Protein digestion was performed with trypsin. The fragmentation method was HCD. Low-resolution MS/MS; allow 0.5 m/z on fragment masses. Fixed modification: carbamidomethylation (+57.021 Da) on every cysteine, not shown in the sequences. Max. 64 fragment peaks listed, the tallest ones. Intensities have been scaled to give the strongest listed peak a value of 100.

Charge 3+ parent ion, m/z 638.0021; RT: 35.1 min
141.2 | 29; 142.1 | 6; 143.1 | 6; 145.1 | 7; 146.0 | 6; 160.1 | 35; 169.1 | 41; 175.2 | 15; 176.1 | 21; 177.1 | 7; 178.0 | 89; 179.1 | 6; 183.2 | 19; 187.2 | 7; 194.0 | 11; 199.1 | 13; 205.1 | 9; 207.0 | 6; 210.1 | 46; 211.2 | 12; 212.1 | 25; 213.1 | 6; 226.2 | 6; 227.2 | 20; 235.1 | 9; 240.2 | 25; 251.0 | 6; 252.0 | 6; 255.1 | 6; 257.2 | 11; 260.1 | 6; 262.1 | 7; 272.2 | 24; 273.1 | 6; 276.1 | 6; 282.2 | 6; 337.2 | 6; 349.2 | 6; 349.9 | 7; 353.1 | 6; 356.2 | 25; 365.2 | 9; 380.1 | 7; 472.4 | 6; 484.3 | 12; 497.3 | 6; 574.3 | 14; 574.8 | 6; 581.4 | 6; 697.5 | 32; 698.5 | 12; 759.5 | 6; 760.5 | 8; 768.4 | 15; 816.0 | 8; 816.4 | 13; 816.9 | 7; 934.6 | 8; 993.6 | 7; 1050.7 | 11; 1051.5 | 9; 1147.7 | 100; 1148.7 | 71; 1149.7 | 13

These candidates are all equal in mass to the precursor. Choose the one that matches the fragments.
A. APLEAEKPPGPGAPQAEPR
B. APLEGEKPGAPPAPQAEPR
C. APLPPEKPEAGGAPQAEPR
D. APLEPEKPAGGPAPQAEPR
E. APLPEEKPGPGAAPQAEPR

Answer: E (APLPEEKPGPGAAPQAEPR).

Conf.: 99%
Explained peaks: 141.2 is a2; 169.1 is b2; 175.2 is y1; 272.2 is y2; 282.2 is b3; 349.2 is y6++; 472.4 is y4; 497.3 is y10++; 574.3 is y12++; 697.5 is y6; 698.5 is y6 isotope; 768.4 is y7; 816.0 is y16++; 993.6 is y10; 1050.7 is y11; 1147.7 is y12; 1148.7 is y12 isotope